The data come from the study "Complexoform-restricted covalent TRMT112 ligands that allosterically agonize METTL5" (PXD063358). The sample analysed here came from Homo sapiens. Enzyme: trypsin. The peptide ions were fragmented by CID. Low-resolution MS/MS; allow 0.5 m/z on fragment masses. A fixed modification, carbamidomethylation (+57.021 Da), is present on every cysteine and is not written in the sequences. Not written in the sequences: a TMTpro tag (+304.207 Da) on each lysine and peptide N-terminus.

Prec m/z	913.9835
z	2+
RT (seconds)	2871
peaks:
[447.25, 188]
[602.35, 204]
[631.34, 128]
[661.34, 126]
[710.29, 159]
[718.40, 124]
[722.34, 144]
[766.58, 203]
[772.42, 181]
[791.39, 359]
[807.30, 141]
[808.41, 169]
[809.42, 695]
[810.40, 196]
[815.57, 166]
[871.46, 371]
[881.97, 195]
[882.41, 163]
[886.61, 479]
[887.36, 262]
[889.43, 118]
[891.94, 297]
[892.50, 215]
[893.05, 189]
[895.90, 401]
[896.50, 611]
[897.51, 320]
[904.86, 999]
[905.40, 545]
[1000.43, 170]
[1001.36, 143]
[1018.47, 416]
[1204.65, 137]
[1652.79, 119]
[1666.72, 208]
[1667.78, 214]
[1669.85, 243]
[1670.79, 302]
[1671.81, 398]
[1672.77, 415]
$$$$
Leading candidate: GCTSVVTSESNIIR
Confidence in the match: fairly high
Other candidates: none close
Calculated monoisotopic mass: 1825.9529 Da; Precursor mass error: -0.2 ppm; Protein: Zinc finger protein 292 (ZNF292, O60281); Organism: Homo sapiens; Measured neutral mass: 1825.952 Da
Explained peaks:
y5: 602.35
b4: 710.29
b5-H2O: 791.39
b5: 809.42
b5 isotope: 810.40
p-H2O²⁺: 904.86
y9-H2O: 1000.43
y9: 1018.47
y11: 1204.65
b13: 1652.79